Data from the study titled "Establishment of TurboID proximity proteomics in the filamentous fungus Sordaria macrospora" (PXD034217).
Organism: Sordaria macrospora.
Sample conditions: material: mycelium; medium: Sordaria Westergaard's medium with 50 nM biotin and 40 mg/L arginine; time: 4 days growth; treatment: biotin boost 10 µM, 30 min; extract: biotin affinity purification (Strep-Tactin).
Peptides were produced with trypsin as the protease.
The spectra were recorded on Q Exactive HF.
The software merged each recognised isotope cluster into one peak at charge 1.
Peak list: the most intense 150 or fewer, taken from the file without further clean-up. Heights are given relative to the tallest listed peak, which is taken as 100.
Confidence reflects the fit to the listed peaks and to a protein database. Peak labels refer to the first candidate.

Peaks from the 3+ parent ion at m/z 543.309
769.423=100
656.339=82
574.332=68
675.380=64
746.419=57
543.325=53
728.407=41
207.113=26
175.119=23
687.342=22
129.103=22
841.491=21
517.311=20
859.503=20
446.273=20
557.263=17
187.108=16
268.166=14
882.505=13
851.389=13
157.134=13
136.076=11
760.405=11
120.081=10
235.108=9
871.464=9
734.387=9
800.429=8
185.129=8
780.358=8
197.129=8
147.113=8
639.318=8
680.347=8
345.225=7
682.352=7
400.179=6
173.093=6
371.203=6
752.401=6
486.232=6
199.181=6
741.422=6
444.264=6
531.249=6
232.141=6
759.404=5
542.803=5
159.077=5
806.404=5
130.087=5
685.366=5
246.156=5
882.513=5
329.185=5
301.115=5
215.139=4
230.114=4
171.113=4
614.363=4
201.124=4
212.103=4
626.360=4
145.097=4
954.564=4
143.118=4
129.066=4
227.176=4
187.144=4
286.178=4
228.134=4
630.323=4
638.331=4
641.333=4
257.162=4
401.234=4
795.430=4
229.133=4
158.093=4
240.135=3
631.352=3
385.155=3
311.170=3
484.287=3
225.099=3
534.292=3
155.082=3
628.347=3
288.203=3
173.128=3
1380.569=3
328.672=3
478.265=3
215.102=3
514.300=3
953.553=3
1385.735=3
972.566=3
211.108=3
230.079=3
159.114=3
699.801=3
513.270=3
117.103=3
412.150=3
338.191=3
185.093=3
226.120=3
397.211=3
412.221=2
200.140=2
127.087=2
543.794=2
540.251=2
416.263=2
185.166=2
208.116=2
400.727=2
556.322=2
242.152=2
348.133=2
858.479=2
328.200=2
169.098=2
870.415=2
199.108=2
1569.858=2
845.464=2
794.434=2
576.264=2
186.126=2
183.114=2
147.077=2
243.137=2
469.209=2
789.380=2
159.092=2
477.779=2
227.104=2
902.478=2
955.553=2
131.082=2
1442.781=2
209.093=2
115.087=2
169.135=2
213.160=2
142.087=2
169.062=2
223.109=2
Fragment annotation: 120.08 b2-H2O++, 129.07 internal GA, 131.08 internal TG-CO, 143.12 internal AV-CO, 145.10 internal AT-CO, 155.08 internal AT-H2O, 157.13 internal IA-CO, 158.09 y1-NH3, 159.08 internal TG, 171.11 internal AV, 173.09 internal AT, 173.13 internal TV-CO, 175.12 y1, 183.11 internal TV-H2O, 185.13 internal IA, 185.17 internal VI-CO, 199.18 internal II-CO, 201.12 internal TV, 212.10 internal ATG-H2O, 213.16 internal VI, 227.18 internal II, 229.13 y2-NH3, 230.08 internal ND, 230.11 internal ATG, 235.11 b4-NH3++, 240.14 b2-NH3, 246.16 y2, 257.16 b2, 268.17 internal IAT-H2O, 286.18 internal IAT, 301.12 internal NDA, 328.20 y3-NH3, 328.67 b6++, 329.19 y7-H2O++, 338.19 y7++, 345.23 y3, 371.20 b3, 446.27 y4, 469.21 b4-NH3, 486.23 b4, 517.31 y5, 556.32 y6-H2O, 574.33 y6, 628.35 a6, 638.33 b6-H2O, 639.32 b6-NH3, 656.34 b6, 675.38 y7, 728.41 y8-H2O, 741.42 a7, 746.42 y8, 752.40 b7-NH3, 769.42 b7, 841.49 y9-H2O, 859.50 y9, 882.51 b8, 953.55 b9, 955.55 y10-NH3
Hits:
1. KQNDAVIIATGATVAR 0.99
Elemental formula: C69H122N22O23; Theoretical neutral mass: 1626.9053 Da; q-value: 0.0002; Protein: Glutamate synthase [NADH] (SMACR_02431, A0A8S8ZNE8); Location: 1839-1854; Species: Sordaria macrospora; Measured neutral mass: 1626.905 Da